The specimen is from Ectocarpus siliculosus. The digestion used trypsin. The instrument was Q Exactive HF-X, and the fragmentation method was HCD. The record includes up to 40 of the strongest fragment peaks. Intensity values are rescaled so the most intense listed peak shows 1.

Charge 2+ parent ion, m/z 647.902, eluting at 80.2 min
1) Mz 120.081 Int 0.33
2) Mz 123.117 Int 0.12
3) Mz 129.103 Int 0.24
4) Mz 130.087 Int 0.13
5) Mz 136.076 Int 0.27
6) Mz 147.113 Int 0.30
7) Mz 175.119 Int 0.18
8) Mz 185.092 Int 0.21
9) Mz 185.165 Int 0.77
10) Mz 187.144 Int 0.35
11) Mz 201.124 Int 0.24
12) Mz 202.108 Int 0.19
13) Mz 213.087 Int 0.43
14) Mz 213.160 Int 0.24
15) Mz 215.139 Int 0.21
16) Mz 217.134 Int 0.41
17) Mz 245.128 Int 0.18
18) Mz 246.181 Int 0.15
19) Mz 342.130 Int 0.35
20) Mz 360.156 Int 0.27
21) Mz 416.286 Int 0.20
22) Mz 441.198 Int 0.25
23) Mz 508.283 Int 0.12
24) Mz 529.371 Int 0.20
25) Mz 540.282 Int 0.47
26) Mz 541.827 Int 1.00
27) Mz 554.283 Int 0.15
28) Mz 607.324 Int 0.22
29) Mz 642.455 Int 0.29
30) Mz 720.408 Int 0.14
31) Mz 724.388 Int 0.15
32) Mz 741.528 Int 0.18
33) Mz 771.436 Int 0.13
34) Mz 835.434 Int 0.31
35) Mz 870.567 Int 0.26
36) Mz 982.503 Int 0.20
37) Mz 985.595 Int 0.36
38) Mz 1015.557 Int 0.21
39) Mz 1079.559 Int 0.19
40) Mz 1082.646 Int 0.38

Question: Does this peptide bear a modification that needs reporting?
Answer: No reportable modification.

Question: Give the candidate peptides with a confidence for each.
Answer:
#1 LVPDEVIIGIVK [99%]

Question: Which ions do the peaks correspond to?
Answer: y10++ (541.827), a2 (185.165), int. PD (213.087), y10 (1082.646), y9 (985.595), int. PDE (342.130), y1 (147.113), y6 (642.455), y8 (870.567), int. VPDE (441.198), b2 (213.160), y1-H2O (129.103), int. PD-CO (185.092), y5 (529.371), y4 (416.286), y7 (741.528), y2 (246.181), b5 (554.283), y1-NH3 (130.087)
Likely co-fragmented peptide: ITPFDIAM[+15.9949]LTR/2 at m/z 647.35, with y1 (175.119), b2 (215.139), y5 (607.324), y6 (720.408), y7 (835.434), y8 (982.503), y9 (1079.559)